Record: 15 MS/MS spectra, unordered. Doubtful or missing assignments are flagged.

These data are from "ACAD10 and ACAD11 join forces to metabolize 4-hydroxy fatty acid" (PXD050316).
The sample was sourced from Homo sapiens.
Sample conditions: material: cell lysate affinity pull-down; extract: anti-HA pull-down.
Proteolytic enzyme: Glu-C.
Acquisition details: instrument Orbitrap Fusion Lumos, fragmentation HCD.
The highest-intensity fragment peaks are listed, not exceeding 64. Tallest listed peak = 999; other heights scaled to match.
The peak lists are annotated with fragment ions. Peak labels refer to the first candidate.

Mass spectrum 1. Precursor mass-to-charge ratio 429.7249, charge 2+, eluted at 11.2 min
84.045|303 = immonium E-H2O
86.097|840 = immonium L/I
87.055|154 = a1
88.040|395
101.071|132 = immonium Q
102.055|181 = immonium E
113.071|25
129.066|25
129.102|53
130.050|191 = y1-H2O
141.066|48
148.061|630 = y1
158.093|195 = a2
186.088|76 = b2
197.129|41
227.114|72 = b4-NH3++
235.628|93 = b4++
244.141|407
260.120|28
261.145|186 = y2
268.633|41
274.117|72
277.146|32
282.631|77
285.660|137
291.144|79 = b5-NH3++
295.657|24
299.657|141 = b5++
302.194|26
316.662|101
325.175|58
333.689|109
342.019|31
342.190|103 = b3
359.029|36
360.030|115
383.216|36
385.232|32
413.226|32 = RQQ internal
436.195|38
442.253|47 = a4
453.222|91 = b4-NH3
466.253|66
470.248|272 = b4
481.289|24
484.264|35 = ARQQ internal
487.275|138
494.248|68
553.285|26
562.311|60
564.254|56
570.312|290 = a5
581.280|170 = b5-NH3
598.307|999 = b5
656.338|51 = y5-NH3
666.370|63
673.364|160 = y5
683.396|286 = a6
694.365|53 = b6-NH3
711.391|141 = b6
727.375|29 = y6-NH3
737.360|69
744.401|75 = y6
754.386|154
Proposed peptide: NARQQLE
Posterior probability: 0.90
Explained intensity: 69% | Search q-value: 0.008 | Measured neutral mass: 857.435 Da

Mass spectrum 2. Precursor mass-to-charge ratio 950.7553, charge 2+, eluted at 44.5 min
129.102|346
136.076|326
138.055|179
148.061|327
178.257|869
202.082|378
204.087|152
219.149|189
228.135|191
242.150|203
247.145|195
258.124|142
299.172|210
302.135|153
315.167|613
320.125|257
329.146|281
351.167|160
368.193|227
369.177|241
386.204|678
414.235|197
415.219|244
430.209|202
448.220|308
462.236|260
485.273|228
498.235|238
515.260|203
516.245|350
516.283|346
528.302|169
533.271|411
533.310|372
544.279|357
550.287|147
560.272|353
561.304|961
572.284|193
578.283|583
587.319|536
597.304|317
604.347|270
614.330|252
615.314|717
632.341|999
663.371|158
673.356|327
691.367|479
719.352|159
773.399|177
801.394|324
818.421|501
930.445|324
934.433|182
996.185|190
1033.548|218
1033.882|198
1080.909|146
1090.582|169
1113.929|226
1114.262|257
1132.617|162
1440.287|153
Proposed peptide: unidentified
Measured neutral mass: 1899.496 Da

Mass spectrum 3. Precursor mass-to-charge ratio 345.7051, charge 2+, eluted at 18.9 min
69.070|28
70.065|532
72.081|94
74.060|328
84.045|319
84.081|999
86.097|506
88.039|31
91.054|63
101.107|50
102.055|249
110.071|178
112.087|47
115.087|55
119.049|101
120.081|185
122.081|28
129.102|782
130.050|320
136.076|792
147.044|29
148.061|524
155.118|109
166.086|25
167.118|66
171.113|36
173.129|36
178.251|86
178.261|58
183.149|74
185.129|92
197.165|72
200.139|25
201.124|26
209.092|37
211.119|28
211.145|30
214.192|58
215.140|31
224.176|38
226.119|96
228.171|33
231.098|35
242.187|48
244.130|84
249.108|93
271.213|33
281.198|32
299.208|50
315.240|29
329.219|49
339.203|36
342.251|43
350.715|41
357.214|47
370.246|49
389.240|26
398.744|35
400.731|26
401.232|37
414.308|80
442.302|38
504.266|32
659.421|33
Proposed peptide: none found
Measured neutral mass: 689.396 Da

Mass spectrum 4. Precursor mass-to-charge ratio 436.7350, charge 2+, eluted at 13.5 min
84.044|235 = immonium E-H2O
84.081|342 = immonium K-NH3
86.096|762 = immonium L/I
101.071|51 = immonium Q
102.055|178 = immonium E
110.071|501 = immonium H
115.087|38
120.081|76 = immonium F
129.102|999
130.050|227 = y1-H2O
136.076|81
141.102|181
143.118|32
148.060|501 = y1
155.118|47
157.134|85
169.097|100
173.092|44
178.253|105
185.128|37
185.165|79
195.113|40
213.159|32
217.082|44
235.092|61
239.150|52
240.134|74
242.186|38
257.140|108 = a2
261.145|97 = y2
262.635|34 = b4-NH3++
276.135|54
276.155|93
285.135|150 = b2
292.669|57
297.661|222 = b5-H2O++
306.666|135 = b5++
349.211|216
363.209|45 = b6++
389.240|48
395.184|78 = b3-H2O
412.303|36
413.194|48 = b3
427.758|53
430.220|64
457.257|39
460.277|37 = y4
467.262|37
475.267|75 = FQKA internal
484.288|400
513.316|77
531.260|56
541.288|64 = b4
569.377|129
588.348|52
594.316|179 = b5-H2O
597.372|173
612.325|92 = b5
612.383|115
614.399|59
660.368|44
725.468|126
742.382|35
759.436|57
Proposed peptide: HFQKAIE
Posterior probability: 0.65
Measured neutral mass: 871.455 Da

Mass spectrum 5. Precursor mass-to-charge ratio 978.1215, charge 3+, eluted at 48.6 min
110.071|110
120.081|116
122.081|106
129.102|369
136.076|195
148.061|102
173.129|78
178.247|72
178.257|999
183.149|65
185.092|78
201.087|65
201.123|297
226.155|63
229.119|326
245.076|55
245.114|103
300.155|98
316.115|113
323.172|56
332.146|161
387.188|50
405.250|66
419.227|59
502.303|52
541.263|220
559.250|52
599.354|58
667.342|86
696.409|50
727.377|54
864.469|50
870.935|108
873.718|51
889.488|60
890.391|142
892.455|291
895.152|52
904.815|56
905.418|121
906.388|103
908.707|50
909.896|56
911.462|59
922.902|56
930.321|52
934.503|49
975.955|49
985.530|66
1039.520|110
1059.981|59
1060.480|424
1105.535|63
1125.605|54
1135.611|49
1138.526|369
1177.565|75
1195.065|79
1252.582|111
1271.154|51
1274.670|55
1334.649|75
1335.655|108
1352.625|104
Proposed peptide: no confident match
Measured neutral mass: 2931.343 Da

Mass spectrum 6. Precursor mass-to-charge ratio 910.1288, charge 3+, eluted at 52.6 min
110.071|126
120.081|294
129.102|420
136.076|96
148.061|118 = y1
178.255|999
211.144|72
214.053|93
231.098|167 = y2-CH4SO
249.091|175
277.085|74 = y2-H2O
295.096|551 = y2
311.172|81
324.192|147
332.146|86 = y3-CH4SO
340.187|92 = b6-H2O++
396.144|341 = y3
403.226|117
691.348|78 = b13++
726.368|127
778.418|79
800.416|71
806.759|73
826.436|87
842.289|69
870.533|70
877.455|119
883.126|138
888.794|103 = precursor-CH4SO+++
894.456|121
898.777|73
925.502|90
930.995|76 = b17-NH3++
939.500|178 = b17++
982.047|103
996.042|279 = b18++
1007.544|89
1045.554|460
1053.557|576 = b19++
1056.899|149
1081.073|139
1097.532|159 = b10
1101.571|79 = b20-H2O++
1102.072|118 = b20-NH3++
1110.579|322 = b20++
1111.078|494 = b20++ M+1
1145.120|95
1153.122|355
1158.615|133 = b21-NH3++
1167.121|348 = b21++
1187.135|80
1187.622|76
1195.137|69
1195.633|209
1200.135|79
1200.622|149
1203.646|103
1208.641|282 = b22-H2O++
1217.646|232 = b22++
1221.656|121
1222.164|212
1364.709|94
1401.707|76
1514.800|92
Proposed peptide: QNLRQGVDADINGLRQVLDNLTM(ox)E
Posterior probability: 0.90
Explained intensity: 43% | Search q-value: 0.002 | Measured neutral mass: 2727.365 Da

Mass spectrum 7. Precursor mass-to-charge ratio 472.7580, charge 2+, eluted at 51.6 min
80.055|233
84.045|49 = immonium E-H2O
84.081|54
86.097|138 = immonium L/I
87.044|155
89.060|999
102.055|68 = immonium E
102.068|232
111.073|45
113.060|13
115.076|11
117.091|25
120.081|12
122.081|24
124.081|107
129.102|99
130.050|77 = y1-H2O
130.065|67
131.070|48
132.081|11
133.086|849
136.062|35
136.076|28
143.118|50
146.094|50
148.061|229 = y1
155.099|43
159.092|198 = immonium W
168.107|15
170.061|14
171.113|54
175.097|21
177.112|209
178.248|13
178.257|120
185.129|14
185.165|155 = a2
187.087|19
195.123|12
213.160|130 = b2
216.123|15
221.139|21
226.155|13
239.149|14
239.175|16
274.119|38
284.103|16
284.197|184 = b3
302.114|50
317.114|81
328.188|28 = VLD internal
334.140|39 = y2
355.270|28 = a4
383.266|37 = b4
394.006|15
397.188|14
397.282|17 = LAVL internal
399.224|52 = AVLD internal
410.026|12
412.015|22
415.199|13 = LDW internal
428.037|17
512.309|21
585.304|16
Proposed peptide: VLAVLDWE
Posterior probability: 0.85
Explained intensity: 26% | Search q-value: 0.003 | Measured neutral mass: 943.501 Da

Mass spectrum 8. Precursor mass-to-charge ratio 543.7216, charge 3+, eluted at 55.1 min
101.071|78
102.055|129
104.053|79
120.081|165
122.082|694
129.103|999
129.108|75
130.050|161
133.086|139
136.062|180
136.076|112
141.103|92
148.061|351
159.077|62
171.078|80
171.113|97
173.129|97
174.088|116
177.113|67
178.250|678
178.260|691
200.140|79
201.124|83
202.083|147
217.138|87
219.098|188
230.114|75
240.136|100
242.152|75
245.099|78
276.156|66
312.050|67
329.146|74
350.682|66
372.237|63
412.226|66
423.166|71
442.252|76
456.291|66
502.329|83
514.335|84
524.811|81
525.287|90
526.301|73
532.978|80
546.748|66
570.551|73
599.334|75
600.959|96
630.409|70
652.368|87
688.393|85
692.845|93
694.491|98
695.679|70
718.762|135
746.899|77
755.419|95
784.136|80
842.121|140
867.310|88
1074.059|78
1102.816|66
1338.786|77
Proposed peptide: not identified
Measured neutral mass: 1628.143 Da

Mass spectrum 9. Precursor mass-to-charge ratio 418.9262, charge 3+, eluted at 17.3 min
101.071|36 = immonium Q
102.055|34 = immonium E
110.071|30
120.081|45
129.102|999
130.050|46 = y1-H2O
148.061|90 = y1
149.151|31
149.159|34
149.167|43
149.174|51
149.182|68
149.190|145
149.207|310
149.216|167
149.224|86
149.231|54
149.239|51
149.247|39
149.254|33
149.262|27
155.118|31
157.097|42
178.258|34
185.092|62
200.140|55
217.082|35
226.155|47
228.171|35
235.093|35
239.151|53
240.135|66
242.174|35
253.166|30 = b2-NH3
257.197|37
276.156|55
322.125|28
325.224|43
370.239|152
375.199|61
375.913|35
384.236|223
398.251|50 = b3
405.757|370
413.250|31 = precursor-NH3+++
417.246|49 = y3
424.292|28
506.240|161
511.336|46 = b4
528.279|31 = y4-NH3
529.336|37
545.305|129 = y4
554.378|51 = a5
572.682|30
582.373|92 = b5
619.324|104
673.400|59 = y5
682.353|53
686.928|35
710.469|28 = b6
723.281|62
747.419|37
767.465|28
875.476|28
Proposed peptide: IRQLAKQIRE
Posterior probability: 0.90
Explained intensity: 16% | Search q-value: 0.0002 | Measured neutral mass: 1253.757 Da

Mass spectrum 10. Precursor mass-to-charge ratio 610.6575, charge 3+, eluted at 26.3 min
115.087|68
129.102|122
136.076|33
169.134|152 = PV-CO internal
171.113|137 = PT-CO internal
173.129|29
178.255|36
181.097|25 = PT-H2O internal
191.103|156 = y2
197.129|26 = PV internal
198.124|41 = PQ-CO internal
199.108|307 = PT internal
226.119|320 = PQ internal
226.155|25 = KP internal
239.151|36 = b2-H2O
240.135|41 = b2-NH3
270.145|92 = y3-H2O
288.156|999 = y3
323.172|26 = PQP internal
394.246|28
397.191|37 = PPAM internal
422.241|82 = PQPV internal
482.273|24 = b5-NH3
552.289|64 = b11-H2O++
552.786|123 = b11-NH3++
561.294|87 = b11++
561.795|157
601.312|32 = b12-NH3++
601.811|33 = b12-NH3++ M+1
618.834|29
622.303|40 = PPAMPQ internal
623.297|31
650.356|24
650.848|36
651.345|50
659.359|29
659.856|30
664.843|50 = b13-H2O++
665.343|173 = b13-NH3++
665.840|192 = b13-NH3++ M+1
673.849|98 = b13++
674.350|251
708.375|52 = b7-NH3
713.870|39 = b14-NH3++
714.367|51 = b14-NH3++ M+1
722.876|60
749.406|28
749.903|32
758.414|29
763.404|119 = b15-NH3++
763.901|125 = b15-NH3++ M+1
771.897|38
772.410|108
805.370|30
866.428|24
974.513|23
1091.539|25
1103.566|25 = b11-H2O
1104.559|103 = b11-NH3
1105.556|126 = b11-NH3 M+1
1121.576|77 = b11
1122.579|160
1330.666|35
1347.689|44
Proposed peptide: QKGGKPEPPAMPQPVPTA
Posterior probability: 0.90
Explained intensity: 72% | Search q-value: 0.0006 | Measured neutral mass: 1828.951 Da

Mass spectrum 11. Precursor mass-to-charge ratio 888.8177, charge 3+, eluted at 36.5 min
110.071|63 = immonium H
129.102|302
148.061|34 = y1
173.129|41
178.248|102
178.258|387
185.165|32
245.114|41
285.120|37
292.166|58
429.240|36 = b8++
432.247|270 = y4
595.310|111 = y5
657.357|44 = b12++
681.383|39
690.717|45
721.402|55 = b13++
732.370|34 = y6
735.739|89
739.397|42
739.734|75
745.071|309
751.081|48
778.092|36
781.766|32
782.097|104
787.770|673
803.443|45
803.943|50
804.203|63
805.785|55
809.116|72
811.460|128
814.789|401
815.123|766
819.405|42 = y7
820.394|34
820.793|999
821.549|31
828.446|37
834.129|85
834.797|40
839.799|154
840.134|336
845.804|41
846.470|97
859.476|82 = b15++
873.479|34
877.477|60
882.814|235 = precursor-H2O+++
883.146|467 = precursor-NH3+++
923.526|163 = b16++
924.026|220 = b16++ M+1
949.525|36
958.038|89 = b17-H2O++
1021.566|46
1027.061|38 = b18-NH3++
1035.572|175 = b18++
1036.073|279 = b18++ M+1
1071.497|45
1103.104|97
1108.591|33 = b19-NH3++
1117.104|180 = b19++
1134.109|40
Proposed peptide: KNRAGSSRQSIQKYIKSHYKVGE
Posterior probability: 0.90
Explained intensity: 30% | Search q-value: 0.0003 | Measured neutral mass: 2663.431 Da

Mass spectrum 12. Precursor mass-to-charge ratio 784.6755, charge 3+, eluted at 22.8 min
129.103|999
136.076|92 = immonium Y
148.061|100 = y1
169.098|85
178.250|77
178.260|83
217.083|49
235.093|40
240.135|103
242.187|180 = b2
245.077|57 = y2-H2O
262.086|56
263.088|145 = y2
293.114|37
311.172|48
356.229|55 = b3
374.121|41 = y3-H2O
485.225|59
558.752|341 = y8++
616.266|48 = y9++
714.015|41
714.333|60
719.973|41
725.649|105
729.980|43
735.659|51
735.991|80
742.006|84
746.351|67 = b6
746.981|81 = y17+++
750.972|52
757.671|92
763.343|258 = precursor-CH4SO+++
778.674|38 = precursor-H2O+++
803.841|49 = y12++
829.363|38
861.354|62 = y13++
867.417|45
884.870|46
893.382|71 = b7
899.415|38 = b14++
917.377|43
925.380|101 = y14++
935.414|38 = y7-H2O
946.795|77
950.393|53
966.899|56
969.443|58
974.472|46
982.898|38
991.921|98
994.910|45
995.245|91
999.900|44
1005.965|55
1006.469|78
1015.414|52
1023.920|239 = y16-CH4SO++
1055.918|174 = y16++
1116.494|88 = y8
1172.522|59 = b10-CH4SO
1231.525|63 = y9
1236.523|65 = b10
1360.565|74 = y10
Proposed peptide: LKNM(ox)QDM(ox)VEDYRNKYEDE
Posterior probability: 0.99
Explained intensity: 45% | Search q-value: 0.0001 | Measured neutral mass: 2351.005 Da

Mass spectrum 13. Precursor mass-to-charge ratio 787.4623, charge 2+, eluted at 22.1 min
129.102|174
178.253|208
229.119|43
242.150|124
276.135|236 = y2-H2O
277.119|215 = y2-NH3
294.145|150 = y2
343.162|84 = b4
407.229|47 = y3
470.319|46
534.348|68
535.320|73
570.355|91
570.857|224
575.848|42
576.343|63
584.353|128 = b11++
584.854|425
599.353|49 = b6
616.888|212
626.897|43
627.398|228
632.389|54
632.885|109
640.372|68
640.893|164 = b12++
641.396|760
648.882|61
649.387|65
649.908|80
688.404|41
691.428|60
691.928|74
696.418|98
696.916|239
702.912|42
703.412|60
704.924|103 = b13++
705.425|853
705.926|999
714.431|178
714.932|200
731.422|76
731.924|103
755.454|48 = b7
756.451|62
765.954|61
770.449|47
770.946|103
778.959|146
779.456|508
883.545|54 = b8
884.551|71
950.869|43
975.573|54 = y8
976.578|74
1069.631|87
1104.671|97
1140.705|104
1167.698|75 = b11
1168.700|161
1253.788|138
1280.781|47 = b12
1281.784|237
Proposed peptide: LGGDKKRKGQVIQF
Posterior probability: 0.99
Explained intensity: 15% | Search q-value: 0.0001 | Measured neutral mass: 1572.910 Da

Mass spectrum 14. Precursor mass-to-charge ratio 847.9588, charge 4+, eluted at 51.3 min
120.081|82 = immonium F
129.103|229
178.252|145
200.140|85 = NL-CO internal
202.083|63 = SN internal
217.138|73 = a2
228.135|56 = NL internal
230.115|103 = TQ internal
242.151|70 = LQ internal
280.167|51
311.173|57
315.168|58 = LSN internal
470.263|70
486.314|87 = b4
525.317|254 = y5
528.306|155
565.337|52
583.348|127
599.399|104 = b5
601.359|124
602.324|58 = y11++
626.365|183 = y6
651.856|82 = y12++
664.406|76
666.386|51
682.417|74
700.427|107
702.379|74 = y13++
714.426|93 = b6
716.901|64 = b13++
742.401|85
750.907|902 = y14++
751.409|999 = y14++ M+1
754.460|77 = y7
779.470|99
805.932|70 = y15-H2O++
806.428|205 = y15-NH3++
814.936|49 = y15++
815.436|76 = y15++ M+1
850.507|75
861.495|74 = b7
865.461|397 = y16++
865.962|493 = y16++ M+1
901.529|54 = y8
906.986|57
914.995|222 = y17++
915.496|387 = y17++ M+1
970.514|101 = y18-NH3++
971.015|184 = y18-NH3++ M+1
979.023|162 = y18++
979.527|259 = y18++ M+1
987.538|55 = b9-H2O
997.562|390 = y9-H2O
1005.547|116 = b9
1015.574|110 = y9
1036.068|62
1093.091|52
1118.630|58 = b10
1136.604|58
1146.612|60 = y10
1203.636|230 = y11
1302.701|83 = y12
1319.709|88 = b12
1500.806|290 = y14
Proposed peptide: MLKLLDFGSLSNLQVTQPTVGMNFKTPRGPV
Posterior probability: 0.99
Explained intensity: 81% | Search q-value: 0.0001 | Measured neutral mass: 3387.806 Da

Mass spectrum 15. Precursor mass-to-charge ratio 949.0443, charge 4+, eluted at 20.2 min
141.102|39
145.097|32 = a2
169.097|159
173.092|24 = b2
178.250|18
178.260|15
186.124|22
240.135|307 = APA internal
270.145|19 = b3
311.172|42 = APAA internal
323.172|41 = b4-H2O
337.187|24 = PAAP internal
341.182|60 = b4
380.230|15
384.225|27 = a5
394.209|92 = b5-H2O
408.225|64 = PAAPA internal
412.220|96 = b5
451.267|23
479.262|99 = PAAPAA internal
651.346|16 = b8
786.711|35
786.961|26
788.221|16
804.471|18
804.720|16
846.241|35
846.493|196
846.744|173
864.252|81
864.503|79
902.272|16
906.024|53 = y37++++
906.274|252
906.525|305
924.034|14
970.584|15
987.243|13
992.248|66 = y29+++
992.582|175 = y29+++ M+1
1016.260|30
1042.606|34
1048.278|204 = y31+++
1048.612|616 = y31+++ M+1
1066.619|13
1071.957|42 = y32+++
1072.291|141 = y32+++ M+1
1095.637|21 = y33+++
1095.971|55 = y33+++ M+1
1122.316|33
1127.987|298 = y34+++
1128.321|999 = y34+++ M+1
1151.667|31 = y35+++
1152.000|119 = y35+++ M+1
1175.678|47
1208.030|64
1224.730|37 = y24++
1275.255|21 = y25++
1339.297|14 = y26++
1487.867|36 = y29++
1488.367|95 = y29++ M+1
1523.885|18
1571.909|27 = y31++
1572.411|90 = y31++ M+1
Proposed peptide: TAPAAPAAPAPAEKTPVKKKARKSAGAAKRKASGPPVSE
Posterior probability: 0.90
Explained intensity: 69% | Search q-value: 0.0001 | Measured neutral mass: 3792.148 Da